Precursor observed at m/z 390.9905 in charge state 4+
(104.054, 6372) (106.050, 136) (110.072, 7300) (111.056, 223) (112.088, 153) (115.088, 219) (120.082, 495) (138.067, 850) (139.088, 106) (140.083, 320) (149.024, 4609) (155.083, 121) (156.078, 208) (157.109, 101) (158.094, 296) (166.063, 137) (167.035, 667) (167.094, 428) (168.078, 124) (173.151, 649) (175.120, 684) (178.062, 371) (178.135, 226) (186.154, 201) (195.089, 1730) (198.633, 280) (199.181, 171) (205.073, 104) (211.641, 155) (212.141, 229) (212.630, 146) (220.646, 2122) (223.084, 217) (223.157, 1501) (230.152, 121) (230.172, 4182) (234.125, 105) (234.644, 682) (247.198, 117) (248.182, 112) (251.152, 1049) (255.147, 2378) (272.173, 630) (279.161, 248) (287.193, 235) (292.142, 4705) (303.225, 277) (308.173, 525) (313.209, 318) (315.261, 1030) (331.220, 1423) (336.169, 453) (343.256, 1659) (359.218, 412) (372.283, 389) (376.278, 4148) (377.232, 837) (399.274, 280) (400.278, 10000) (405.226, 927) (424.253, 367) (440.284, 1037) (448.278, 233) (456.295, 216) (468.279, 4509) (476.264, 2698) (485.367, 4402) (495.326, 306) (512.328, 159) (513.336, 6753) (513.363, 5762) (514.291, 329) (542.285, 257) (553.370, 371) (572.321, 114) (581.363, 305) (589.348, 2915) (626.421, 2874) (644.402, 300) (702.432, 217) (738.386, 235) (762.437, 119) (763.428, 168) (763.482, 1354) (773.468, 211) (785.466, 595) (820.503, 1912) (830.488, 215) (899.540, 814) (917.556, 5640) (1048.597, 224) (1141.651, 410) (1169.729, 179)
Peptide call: (+229.16)-IGIMPGHIHK(+229.16) (99%)
Modified residues: a TMT 6/10/11-plex tag on the N-terminus and a TMT 6/10/11-plex tag on K10; Calculated mass: 1559.9376 Da; Precursor error: -3.0 ppm; Cleavages seen: 9 of 9; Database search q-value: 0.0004; Source protein: Succinate--CoA ligase [ADP-forming] subunit alpha (sucD, Q0KE74); Residues: 140-149; Species: Cupriavidus necator; Residues whose order the peaks leave open: none
What each peak is: imm. M (104.054), imm. H (110.072), PG internal (155.083), GH-CO internal (167.094), GH internal (195.089), HI-CO internal (223.157), cleaved tag (230.172), HI internal (251.152), PGH internal (292.142), GHI internal (308.173), a1 (315.261), b1 (343.256), a2 (372.283), y1 (376.278), b2 (400.278), PGHI internal (405.226), a3 (485.367), y2-H2O (495.326), y2 (513.336), b3 (513.363), PGHIH internal (542.285), y3 (626.421), b4 (644.402), y4 (763.482), y5 (820.503), y6 (917.556), y7 (1048.597)

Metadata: Origin (species): Cupriavidus necator H16. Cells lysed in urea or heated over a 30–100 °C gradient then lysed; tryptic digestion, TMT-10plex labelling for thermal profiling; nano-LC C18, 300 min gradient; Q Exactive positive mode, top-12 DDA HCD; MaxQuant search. The sample: strain: H16; material: cells. Protein cleavage by trypsin. Measurements were performed with Q Exactive as the instrument. Processing: isotope clusters collapsed and converted to charge 1; other peaks left as measured.